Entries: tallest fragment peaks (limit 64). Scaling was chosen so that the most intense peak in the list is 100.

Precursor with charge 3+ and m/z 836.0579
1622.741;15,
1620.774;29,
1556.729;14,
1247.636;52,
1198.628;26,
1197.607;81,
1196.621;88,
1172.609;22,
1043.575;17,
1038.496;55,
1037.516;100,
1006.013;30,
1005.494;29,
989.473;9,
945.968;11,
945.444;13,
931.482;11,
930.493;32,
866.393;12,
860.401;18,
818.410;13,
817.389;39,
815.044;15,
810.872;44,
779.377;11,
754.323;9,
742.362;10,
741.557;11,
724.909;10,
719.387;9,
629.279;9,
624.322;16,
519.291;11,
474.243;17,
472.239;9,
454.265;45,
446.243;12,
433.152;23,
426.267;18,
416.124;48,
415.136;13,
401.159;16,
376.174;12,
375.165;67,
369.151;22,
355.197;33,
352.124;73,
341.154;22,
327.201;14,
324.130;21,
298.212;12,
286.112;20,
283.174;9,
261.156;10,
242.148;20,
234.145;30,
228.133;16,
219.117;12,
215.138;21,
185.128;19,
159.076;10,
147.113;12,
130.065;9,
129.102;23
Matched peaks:
147.113,y1 +K
234.145,y2 +S
519.291,y4 +WV
866.393,y7 +M[Oxidation]AE
1620.774,y14
810.872,y14^2
860.401,y15^2 +V
1037.516,y19^2
286.112,b4
433.152,b5 +M[Oxidation]
129.102,y1-H2O
369.151,b5-CH4SO
415.136,b5-H2O
416.124,b5-NH3
1622.741,b17-H2O
355.197,int(PSGL)
454.265,int(PSGLV)
472.239,int(DKLD)
Best match: GGNGM[Oxidation]PSGLVPADKLDDM[Oxidation]AEWVSK, probability 90%
Modified residues: oxidation on M5 and oxidation on M18
Formula: C106H168N28O38S2
Calculated monoisotopic mass: 2505.1516 Da
Matched intensity: 33%
Bonds covered: 8 of 23
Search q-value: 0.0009
Protein match: Cytochrome c-550 (cccA, P24469)
Residues: 95-118
Protein's organism: Bacillus subtilis
Residues the ladder does not order: G1-G4, P6-L9, P11-D17, M18-E20, W21-V22

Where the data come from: Sample species: Bacillus subtilis. The study compares the proteome of Bacillus subtilis grown in two biofilm modes, pellicle biofilm and swarming, and the bacterial response to cerium oxide and SiO2 nanoparticles at high and low concentrations in each mode. Shotgun proteomics was used to find differences linked to growth mode, such as sporulation, and to nanoparticle exposure, such as iron homeostasis. Sample details: strain: NCIB3610. Protease for the digest: trypsin. Instrument: Q Exactive.